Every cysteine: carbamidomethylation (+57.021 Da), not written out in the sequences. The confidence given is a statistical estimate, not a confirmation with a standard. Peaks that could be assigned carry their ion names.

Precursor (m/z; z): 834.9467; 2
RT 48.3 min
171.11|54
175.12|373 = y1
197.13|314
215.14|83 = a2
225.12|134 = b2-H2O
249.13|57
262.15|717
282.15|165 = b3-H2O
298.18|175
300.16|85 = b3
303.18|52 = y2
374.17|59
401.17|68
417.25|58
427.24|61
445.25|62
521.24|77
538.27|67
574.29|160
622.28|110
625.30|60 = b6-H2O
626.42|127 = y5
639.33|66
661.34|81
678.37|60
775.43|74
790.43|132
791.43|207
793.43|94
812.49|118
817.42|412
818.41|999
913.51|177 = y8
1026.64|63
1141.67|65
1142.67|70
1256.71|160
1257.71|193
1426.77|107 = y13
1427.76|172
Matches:
- (ac)-TVGIDDLTGEPLIQR (confidence 90%)
Mods: acetylation on the N-terminus; Elemental formula: C72H121N19O26; Theoretical neutral mass: 1667.8730 Da; Matched intensity: 21%; Bonds covered: 6 of 14; Source protein: GTP:AMP phosphotransferase AK3, mitochondrial (AK3, Q9UIJ7); Protein positions: 147-161; Measured neutral mass: 1667.879 Da

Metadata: The sample was obtained from Homo sapiens. Proteins were cut into peptides with trypsin. Fragmentation was carried out by HCD.